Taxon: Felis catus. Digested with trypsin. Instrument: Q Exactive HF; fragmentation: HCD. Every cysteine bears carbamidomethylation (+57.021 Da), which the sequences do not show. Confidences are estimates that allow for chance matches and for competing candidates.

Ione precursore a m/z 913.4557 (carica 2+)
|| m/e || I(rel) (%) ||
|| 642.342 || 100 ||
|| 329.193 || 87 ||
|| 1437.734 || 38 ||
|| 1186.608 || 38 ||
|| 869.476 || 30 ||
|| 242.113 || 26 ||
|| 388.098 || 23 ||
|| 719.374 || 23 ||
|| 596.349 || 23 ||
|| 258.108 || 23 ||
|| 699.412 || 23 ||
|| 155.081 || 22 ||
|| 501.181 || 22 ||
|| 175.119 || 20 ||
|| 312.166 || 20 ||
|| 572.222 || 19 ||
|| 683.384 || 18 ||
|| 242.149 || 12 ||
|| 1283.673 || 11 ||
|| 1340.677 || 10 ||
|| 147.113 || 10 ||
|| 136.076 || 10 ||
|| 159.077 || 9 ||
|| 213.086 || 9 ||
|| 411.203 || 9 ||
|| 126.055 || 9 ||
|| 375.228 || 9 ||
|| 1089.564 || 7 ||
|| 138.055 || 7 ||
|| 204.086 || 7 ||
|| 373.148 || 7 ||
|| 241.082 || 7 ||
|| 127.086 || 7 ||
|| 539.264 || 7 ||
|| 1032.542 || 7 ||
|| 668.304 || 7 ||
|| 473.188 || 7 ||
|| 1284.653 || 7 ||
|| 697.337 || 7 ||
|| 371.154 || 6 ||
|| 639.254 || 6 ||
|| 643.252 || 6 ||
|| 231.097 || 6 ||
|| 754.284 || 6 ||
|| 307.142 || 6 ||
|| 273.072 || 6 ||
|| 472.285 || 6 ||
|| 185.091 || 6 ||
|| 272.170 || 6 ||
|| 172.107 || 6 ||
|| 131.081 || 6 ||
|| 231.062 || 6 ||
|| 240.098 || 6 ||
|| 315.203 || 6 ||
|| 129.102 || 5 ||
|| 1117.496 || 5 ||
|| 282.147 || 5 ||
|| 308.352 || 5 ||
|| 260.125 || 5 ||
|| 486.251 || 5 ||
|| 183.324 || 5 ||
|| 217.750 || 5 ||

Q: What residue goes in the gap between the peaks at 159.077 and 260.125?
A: Gap of 101.048 observed, consistent with residue mass 101.048 for threonine (T).

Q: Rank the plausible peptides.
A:
1. SATEPGPPGYSVSPAVPGR | confident

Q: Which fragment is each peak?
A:
ion	m/z
y13++	642.342
y3+	329.193
y15+	1437.734
y12+	1186.608
y9+	869.476
b3-H2O+	242.113
y15++	719.374
y6+	596.349
internal-PG	155.081
y1+	175.119
y3-NH3+	312.166
y7+	683.384
y13+	1283.673
y14+	1340.677
Imm-Y	136.076
b2+	159.077
internal-TE-H2O	213.086
y11+	1089.564
internal-PG-CO	127.086
y10+	1032.542
b4-H2O+	371.154
internal-TE	231.097
internal-SP	185.091
a2+	131.081
b3+	260.125

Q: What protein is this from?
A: Ig-like domain-containing protein (HEPACAM, A0ABI7YI51), residues 490 to 508.